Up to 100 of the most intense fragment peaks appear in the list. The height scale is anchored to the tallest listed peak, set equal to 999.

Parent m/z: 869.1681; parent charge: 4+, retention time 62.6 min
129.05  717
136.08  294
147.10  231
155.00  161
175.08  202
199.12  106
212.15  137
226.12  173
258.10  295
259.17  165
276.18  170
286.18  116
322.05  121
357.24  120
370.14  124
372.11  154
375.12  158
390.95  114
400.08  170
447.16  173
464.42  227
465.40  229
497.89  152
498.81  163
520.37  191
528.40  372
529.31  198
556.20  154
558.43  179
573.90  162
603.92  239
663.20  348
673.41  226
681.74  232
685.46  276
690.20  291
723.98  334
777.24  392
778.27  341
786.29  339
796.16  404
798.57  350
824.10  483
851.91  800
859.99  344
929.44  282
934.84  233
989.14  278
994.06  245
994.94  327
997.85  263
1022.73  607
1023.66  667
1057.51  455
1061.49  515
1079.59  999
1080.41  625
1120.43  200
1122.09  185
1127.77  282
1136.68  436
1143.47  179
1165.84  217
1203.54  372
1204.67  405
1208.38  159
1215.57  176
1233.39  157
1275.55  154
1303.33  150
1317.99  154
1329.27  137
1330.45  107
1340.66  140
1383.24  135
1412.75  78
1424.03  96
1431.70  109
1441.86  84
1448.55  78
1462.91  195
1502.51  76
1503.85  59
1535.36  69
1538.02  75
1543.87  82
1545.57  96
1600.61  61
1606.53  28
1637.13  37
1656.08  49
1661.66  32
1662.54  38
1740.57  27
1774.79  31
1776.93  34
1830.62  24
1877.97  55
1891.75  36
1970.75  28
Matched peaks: 147.10 = y1 +K, 276.18 = y2 +E, 1340.66 = y11, 796.16 = y13++ +HI, 1661.66 = y14 +A, 994.06 = y17++ +PNN, 663.20 = y17+++, 1022.73 = y18++ +G, 1079.59 = y19++ +N, 372.11 = b3 +TNR, 556.20 = b5 +LA, 685.46 = b6 +E, 798.57 = b7 +L, 400.08 = b7++, 464.42 = b8++ +E, 1203.54 = b10 +EF, 129.05 = y1-H2O, 258.10 = y2-H2O, 199.12 = b2-NH3, 1412.75 = b12-H2O, 390.95 = y3 or b7-H2O++, 136.08 = imm. Y, 1662.54 = y14 isotope
Possible peptides:
* TNRLAELEEFINGPNNAHIQQVGDRCYDEK, probability 99%
Molecular formula: C147H229N45O51S
Monoisotopic mass: 3472.6430 Da
Error: +0.1 ppm
Explained intensity: 29%
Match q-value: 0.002
Protein match: Clathrin heavy chain (cltc.L, A0A8J1M5G2)
Protein positions: 1181-1210
Precursor neutral mass: 3472.643 Da
Stretches of unproven order: T1-R3, L4-A5, E9-F10, P14-N16, H18-I19, Q20-D28

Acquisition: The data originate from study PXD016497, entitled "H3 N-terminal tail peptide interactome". Biological source: Xenopus laevis. Sample details: material: egg extract; extract: biotinylated H3.3 N-terminal tail peptide pull-down, streptavidin beads. Digest: trypsin. Spectra were acquired by HCD fragmentation; the instrument was Orbitrap Fusion. Fragment masses are of low resolution, good to about 0.5 m/z.